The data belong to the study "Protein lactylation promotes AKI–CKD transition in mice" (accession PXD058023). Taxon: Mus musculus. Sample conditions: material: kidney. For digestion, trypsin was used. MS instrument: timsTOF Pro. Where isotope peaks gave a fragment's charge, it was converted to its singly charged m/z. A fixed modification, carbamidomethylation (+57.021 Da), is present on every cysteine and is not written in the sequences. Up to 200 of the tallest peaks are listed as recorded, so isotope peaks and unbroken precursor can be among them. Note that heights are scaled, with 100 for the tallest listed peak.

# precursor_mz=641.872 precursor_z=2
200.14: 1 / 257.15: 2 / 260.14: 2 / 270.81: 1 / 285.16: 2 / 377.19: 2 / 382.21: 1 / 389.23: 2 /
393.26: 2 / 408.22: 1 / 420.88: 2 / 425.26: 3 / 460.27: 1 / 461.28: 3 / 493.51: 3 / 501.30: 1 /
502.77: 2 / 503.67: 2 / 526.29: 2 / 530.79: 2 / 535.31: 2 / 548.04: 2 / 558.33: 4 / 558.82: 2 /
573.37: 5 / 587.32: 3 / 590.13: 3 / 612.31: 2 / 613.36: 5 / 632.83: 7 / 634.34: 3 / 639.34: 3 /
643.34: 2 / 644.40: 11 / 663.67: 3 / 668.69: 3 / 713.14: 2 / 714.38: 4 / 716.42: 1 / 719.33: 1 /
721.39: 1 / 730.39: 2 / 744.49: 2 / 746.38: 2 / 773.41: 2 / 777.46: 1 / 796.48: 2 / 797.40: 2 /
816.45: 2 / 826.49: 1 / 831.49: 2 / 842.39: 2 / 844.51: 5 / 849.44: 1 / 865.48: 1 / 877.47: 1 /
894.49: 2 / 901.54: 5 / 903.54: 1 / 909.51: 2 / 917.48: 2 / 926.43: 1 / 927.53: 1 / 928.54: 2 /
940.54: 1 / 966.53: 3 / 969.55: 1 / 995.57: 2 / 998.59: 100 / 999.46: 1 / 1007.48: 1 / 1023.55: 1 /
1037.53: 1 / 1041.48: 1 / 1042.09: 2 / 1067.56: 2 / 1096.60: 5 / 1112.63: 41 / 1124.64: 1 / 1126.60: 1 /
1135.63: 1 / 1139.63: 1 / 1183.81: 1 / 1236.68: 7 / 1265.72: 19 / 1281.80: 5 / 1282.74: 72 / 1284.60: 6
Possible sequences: {"GLNPGK[Lactyl]AIAEIK": "probable, 90%"}
Modifications: lactylation on K6
Chemical formula: C57H99N15O18
Calculated mass: 1281.7293 Da
Share of listed intensity explained: 61%
Order not shown by the fragments: I11-K12
Annotated peaks: 285.16 = b3, 382.21 = b4, 389.23 = y3, 460.27 = y4, 573.37 = y5, 613.36 = y11²⁺, 639.34 = b6, 644.40 = y6, 826.49 = y7-H2O, 844.51 = y7, 877.47 = b9-NH3, 894.49 = b9, 901.54 = y8, 998.59 = y9, 1023.55 = b10, 1112.63 = y10, 1282.74 = precursor